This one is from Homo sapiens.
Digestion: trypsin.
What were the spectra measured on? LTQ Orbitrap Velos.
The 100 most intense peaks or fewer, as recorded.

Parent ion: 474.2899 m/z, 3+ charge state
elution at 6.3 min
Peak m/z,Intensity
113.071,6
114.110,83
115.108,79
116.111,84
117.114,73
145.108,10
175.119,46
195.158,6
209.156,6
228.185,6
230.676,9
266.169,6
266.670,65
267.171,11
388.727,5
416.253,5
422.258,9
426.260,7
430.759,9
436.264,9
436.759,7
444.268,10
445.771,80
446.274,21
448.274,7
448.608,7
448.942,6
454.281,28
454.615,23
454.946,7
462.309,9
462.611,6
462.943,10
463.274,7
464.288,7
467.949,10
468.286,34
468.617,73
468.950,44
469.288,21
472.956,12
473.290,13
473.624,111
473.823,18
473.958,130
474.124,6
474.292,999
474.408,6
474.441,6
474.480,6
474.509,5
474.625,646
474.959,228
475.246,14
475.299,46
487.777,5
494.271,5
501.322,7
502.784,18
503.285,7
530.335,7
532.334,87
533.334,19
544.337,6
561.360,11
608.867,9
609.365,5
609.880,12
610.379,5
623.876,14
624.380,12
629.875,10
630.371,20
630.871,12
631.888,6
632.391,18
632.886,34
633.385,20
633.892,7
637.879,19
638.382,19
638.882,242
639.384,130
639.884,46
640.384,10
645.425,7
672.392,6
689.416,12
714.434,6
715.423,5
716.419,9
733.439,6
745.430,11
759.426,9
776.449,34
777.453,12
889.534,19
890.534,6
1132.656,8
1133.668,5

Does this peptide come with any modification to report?
Yes, the peptide has an iTRAQ 4-plex tag on the N-terminus, an iTRAQ 4-plex tag on K1 and an iTRAQ 4-plex tag on K7.

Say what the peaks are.
| m/z | ion |
|---|---|
| 175.119 | y1+ |
| 561.360 | y3+ |
| 689.416 | y4+ |
| 776.449 | y5+ |
| 388.727 | y5++ |
| 889.534 | y6+ |
| 502.784 | y7++ |
| 209.156 | b1++ |
| 532.334 | b2+ |
| 266.670 | b2++ |
| 645.425 | b3+ |
| 430.759 | b5++ |
| 487.777 | b6++ |
| 623.876 | b7++ |
| 544.337 | y3-NH3+ |
| 672.392 | y4-NH3+ |
| 759.426 | y5-NH3+ |
| 436.264 | y6-H2O++ |
| 436.759 | y6-NH3++ |
| 494.271 | y7-NH3++ |
| 714.434 | b4-H2O+ |
| 715.423 | b4-NH3+ |
| 468.286 | precursor-H2O+++ |
| 468.617 | precursor-NH3+++ |
| 474.292 | precursor+++ |
| 145.108 | cleaved tag |
| 114.110 | reporter |
| 115.108 | reporter |
| 116.111 | reporter |
| 117.114 | reporter |
| 267.171 | b2++ iso1 |
| 468.950 | precursor-NH3+++ iso1 |
| 469.288 | precursor-NH3+++ iso2 |
| 503.285 | y7++ iso1 |
| 533.334 | b2+ iso1 |
| 624.380 | b7++ iso1 |
| 777.453 | y5+ iso1 |
| 890.534 | y6+ iso1 |

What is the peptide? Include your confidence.
1. [iTRAQ4plex]-K[iTRAQ4plex]DISQNK[iTRAQ4plex]R	99%

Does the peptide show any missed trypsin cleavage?
2 missed: after K1 and K7.

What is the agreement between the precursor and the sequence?
The error is -3.1 ppm, given a calculated m/z of 474.2914.

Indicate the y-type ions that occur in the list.
y1, y3, y4, y5, y6 and y7.

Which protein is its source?
Heat shock 70 kDa protein 1-like (HSPA1L, P34931), residues 253 to 260; it is shared, with other genes numbering 1.